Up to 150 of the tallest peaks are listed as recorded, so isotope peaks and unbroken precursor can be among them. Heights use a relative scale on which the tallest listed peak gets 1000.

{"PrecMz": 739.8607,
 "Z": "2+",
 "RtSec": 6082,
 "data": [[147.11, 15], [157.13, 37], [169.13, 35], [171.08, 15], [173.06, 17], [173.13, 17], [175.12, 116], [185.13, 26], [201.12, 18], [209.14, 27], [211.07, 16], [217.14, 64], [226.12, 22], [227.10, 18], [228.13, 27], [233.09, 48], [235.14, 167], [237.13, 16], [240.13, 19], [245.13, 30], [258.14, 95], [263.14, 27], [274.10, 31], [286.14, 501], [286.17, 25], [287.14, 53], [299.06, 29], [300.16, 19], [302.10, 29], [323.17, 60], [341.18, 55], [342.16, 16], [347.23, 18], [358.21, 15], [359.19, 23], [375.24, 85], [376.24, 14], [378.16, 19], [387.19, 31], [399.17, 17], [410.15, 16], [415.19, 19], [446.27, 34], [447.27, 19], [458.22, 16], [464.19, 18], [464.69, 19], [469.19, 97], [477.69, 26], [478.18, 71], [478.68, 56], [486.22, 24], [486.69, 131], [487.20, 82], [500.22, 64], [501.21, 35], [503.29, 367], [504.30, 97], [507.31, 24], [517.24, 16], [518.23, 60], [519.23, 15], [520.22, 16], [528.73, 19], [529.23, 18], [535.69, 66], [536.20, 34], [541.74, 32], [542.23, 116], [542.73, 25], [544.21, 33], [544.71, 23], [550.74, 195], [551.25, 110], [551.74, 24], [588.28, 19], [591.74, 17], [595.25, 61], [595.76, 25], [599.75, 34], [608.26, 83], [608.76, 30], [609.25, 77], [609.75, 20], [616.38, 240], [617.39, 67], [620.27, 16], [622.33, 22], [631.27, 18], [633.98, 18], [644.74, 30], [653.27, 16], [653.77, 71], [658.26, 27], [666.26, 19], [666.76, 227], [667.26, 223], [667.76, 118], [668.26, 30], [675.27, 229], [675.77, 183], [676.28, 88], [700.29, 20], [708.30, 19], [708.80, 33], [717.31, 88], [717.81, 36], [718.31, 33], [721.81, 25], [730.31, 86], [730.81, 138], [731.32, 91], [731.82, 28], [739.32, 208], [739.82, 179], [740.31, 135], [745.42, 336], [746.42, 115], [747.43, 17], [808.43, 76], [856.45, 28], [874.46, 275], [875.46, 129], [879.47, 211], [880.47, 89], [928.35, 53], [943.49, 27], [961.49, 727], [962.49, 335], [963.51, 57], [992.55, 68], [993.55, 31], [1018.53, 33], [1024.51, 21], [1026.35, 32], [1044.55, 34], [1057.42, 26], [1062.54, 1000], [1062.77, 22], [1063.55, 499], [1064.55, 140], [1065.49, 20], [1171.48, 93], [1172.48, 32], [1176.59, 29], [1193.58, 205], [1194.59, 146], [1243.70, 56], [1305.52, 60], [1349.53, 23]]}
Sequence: GDLMTSEELGASIR
Confidence: 99%
Modifications: none; Calculated monoisotopic mass: 1477.7083 Da; Matched intensity: 49%; Backbone bonds with an ion: 11 of 13; Source protein: Transcriptional regulator (B9G79_12900, A0A1Z3NAA0); Taxon: Bdellovibrio bacteriovorus; Observed mass: 1477.707 Da; Residues whose order the peaks leave open: G1-D2, S12-I13
Matched peaks: 175.12 [y1]; 375.24 [y3]; 446.27 [y4]; 503.29 [y5]; 616.38 [y6]; 745.42 [y7]; 874.46 [y8]; 961.49 [y9]; 1062.54 [y10]; 1193.58 [y11]; 173.06 [b2]; 286.14 [b3]; 358.21 [y3-NH3]; 856.45 [y8-H2O]; 943.49 [y9-H2O]; 399.17 [b4-H2O]; 500.22 [b5-H2O]; 258.14 [a3]; 173.13 [SI-CO internal]; 201.12 [SI internal]; 217.14 [LM-CO internal]; 233.09 [MT internal]; 245.13 [LM internal]; 300.16 [ELG internal]; 287.14 [b3 isotope]; 376.24 [y3 isotope]; 447.27 [y4 isotope]; 504.30 [y5 isotope]; 617.39 [y6 isotope]; 746.42 [y7 isotope]; 747.43 [y7 2nd isotope]; 875.46 [y8 isotope]; 962.49 [y9 isotope]; 1063.55 [y10 isotope]; 1064.55 [y10 2nd isotope]; 1194.59 [y11 isotope]

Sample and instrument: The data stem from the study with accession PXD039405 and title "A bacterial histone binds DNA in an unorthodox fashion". Whole cell extracts or sucrose-gradient fractions digested with LysC/trypsin (iST PreOmics kit); nano-LC C18 with DMSO/formic acid gradients; data-dependent positive mode on Q Exactive (HCD) or LTQ Orbitrap Velos (CID); MaxQuant label-free quantification. The sample: organism: Bdellovibrio bacteriovorus; material: cells; extract: whole cell extract; method: Q Exactive, HCD, 120 min gradient. Digestion: trypsin. Fragmentation | HCD.